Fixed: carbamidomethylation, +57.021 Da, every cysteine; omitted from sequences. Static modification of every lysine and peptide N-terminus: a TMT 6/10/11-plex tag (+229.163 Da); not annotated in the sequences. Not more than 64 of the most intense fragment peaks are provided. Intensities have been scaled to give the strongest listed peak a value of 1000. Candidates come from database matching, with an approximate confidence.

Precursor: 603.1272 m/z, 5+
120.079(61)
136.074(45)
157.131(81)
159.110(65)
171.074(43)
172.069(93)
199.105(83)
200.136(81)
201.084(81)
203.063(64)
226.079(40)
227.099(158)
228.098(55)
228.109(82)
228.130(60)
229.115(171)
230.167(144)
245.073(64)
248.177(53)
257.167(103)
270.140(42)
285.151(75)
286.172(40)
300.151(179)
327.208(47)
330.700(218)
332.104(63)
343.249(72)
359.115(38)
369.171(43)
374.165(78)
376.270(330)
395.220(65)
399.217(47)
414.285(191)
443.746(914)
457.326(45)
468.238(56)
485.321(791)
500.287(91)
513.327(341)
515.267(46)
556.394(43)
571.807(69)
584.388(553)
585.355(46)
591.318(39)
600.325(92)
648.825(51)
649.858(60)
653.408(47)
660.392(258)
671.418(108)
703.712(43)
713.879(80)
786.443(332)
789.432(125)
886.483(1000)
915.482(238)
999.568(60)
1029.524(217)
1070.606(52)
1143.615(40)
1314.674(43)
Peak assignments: 376.270 -> y1, 513.327 -> y2, 257.167 -> y2++, 660.392 -> y3, 330.700 -> y3++, 789.432 -> y4, 395.220 -> y4++, 886.483 -> y5, 443.746 -> y5++, 999.568 -> y6, 500.287 -> y6++, 1070.606 -> y7, 600.325 -> y8++, 649.858 -> y9++, 343.249 -> b1, 414.285 -> b2, 485.321 -> b3, 584.388 -> b4, 671.418 -> b5, 786.443 -> b6, 915.482 -> b7, 1029.524 -> b8, 591.318 -> y8-H2O++, 653.408 -> b5-H2O, 457.326 -> a3, 556.394 -> a4, 172.069 -> int GN, 199.105 -> int PE-CO, 200.136 -> int NL-CO, 201.084 -> int EA, 203.063 -> int SD, 227.099 -> int PE, 228.130 -> int NL, 229.115 -> int VE, 245.073 -> int DE, 285.151 -> int NLG, 286.172 -> int SVV, 300.151 -> int VEA, 332.104 -> int SDE, 359.115 -> int DEN, 374.165 -> int PEF, 399.217 -> int VVEA, 120.079 -> Imm-F, 230.167 -> intact tag
ID: LAAVSDENLGNITSVVEAIPEFHK (near certain)
PTMs: only the fixed ones
Theoretical neutral mass: 3010.6381 Da
Error: -12.8 ppm
Bond coverage: 17 of 23
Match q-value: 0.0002
Source protein: Rho family-interacting cell polarization regulator 2 (Ripor2, Q80U16)
Taxon: Mus musculus
Observed mass: 3010.600 Da
Residues the ladder does not order: L9-V15

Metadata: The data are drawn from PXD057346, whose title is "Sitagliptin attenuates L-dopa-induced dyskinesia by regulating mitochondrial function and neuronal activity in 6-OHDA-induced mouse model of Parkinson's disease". Organism(s): Mus musculus. Proteolysis was carried out with trypsin. Acquisition: HCD on Orbitrap Exploris 240.